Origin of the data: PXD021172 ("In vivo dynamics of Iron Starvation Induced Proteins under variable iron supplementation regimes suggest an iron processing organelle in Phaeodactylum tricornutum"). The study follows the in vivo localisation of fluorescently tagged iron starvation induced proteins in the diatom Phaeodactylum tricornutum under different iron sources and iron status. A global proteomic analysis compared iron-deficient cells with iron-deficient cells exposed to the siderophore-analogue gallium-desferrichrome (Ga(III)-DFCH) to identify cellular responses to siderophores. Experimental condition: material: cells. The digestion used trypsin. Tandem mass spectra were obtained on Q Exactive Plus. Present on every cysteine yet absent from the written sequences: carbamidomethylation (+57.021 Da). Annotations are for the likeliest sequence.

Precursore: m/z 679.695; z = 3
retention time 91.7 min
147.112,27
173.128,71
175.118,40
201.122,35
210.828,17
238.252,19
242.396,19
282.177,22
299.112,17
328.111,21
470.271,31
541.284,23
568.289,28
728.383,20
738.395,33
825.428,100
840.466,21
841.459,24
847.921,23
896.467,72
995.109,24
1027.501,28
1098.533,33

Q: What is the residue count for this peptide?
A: Number of residues: 19.

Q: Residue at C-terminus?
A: Arginine, written R.

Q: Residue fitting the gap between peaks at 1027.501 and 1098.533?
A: The distance between the peaks is 71.032, which fits the residue mass of alanine (A), 71.037.

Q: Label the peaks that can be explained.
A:
825.428	y7
896.467	y8
173.128	a2
175.118	y1
201.122	b2
738.395	y6
1098.533	y10
568.289	y4
1027.501	y9
541.284	b5-H2O
840.466	b8

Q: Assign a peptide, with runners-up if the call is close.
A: TVCVVPAIVAMASGIMVYR
Match probability: 0.99